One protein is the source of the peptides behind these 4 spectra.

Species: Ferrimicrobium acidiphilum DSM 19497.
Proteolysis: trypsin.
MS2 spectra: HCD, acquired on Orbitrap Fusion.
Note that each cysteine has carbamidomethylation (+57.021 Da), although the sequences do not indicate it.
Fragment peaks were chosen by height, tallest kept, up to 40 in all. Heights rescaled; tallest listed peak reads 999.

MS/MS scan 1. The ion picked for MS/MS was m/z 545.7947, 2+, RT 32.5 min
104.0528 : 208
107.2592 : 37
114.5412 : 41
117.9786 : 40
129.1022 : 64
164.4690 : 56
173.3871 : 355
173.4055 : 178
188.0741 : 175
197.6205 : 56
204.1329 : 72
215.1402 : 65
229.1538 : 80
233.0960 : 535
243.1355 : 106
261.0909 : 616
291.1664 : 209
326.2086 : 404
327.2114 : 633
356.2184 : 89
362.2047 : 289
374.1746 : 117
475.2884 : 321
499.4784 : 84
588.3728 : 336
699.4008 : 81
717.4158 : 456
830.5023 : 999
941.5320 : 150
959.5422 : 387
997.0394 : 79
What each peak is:
204.13	y2
291.17	y3
362.20	y4
475.29	y5
588.37	y6
717.42	y7
830.50	y8
959.54	y9
261.09	b2
374.17	b3
129.10	y1-H2O
699.40	y7-H2O
941.53	y9-H2O
233.10	a2
215.14	int. EL-CO
243.14	int. EL
356.22	int. LEL
104.05	immonium M
Sequence: MELELIASGK, probability 99%

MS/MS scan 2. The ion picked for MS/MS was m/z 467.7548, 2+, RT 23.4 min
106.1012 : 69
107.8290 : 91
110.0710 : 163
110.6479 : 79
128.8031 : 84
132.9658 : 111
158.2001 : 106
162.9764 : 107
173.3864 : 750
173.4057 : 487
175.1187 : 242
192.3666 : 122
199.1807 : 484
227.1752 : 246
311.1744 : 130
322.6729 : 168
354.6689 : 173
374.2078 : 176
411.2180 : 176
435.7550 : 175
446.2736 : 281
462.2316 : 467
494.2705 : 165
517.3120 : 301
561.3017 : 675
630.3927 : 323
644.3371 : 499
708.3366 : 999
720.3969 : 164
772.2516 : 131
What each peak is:
175.12	y1
462.23	y4
561.30	y5
708.34	y6
354.67	y6^2+
411.22	y7^2+
227.18	b2
374.21	b3
644.34	y6-CH4SO
322.67	y6-CH4SO^2+
199.18	a2
435.76	prec-CH4SO^2+
Sequence: LLM(+15.99)VATDR, probability 99%

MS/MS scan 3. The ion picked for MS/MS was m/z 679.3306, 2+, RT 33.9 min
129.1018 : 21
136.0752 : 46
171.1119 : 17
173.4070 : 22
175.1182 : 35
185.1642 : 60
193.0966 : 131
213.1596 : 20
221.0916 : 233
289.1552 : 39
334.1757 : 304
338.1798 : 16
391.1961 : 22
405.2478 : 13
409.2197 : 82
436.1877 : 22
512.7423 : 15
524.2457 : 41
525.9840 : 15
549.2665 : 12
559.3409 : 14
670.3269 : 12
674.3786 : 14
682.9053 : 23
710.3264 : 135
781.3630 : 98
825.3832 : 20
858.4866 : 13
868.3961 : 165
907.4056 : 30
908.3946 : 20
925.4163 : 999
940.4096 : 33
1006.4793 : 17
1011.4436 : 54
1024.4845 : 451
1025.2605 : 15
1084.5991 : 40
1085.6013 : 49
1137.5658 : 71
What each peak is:
175.12	y1
338.18	y2
409.22	y3
524.25	y4
710.33	y5
781.36	y6
868.40	y7
925.42	y8
1024.48	y9
512.74	y9^2+
1137.57	y10
221.09	b2
334.18	b3
907.41	y8-H2O
908.39	y8-NH3
1006.48	y9-H2O
193.10	a2
670.33	prec-H2O^2+
185.16	int. LV-CO
213.16	int. LV
136.08	immonium Y
Sequence: GYLVGSAWDAYR, probability 99%

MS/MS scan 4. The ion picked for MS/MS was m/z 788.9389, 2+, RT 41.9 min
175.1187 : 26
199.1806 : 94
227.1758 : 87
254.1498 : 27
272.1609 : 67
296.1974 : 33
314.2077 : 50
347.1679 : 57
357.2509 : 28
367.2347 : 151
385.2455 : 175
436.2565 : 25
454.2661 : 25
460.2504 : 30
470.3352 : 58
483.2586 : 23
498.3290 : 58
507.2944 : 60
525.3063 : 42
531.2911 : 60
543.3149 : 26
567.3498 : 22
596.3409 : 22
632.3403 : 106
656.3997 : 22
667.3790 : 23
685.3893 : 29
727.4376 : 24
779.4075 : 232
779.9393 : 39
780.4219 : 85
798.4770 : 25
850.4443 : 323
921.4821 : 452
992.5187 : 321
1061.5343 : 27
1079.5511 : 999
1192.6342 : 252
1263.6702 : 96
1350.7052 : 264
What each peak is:
175.12	y1
347.17	y3
460.25	y4
531.29	y5
632.34	y6
779.41	y7
850.44	y8
921.48	y9
992.52	y10
1079.55	y11
1192.63	y12
1263.67	y13
1350.71	y14
227.18	b2
314.21	b3
385.25	b4
498.33	b5
656.40	b7
727.44	b8
798.48	b9
1061.53	y11-H2O
296.20	b3-H2O
367.23	b4-H2O
567.35	b6-H2O
199.18	a2
357.25	a4
470.34	a5
779.94	prec-H2O^2+
780.42	prec-NH3^2+
254.15	int. LSA-H2O
272.16	int. LSA
Sequence: LLSAISAAAFTALGDR, probability 99%

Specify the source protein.
Phosphoribosylaminoimidazole-succinocarboxamide synthase (purC2, A0A0D8FVF3).

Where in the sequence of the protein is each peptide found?
MELELIASGK (1-10), LLMVATDR (24-31), LLSAISAAAFTALGDR (49-64), GYLVGSAWDAYR (101-112).

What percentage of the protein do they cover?
Residue count: 46 covered of 295 total (16%).